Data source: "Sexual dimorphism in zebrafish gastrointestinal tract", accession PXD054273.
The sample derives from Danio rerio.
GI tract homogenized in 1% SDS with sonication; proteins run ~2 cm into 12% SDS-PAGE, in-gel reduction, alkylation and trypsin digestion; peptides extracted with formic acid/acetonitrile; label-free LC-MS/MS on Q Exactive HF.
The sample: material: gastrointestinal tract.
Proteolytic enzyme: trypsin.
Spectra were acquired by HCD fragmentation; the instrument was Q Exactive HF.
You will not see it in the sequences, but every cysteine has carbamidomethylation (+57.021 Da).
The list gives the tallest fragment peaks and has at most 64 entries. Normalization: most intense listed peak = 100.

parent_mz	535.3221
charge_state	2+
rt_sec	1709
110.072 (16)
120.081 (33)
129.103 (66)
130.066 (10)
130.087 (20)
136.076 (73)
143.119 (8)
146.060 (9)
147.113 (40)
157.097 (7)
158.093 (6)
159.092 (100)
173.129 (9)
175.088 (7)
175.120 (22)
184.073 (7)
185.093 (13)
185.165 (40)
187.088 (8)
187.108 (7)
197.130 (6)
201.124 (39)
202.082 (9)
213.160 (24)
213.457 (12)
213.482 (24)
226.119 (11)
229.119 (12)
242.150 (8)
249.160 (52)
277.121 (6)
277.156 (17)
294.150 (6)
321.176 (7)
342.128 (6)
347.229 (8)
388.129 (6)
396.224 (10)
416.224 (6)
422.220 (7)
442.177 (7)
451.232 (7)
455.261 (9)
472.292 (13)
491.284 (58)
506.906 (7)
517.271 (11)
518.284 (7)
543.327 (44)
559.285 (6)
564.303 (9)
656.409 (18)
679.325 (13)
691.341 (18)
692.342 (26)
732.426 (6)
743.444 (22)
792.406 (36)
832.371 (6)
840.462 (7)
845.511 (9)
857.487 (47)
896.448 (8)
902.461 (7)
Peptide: VLNSIAPTVR (prob. 99%)
Chemical formula: C47H84N14O14
Precursor mass error: +0.5 ppm
Cleavages seen: 6 of 9
Protein: Integrin alpha-1 isoform X1 (itga1, A0A8M9QKV2)
Protein positions: 152-161
Taxon: Danio rerio
Order taken from the database: V1-L2, P7-V9
Explained peaks: {"y1-NH3": 158.093, "y1": 175.120, "a2": 185.165, "b2": 213.160, "b4-H2O": 396.224, "y4-NH3": 455.261, "y4": 472.292, "y5": 543.327, "y6": 656.409, "y7": 743.444, "y8-NH3": 840.462, "y8": 857.487}